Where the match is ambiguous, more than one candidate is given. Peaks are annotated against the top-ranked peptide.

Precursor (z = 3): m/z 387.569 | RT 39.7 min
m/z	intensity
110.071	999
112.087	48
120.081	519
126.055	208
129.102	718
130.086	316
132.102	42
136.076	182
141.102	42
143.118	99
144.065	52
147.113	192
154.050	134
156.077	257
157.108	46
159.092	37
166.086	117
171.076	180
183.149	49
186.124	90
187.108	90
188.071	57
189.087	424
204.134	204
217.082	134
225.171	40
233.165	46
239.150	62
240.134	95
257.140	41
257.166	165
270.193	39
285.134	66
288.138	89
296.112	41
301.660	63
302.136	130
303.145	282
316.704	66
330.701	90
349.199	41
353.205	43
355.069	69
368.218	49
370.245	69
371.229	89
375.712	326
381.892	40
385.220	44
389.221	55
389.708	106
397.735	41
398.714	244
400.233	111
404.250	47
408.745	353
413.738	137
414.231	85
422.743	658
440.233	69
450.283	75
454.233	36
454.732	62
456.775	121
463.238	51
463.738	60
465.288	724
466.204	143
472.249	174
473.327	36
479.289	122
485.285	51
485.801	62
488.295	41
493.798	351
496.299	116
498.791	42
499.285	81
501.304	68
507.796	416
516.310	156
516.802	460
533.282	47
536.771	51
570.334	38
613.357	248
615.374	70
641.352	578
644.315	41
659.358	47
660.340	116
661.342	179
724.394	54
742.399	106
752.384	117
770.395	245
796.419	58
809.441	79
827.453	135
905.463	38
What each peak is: imm(R-NH3) (112.087) | imm(F) (120.081) | y1-H2O (129.102) | y1-NH3 (130.086) | y1 (147.113) | y2-H2O (186.124) | y2-NH3 (187.108) | y2 (204.134) | b4^2 (257.166) | b2 (270.193) | b5^2 (330.701) | precursor-NH3^3 (381.892) | y4 (404.250) | b7-H2O^2 (413.738) | b7-NH3^2 (414.231) | b7^2 (422.743) | b8^2 (479.289) | y9-H2O^2 (493.798) | b4-NH3 (496.299) | b9-H2O^2 (498.791) | b9-NH3^2 (499.285) | y5 (501.304) | b9^2 (507.796) | b7-NH3 (827.453)
Potential peptides:
  RISRFPSLGK: confident, 99%
Elemental formula: C52H89N17O13 | Calculated mass: 1159.6826 Da | Cleavages seen: 7 of 9 | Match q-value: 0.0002 | Protein match: Peroxisomal sarcosine oxidase (PIPOX, Q9P0Z9)

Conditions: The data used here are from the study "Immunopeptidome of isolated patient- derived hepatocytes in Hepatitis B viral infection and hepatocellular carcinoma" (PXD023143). Organism: Homo sapiens. Sample conditions: extract: HLA-I bound peptides (immunoprecipitation). The peptides were measured without protease digestion. The spectra come from Orbitrap Fusion Lumos, and fragmentation was by HCD.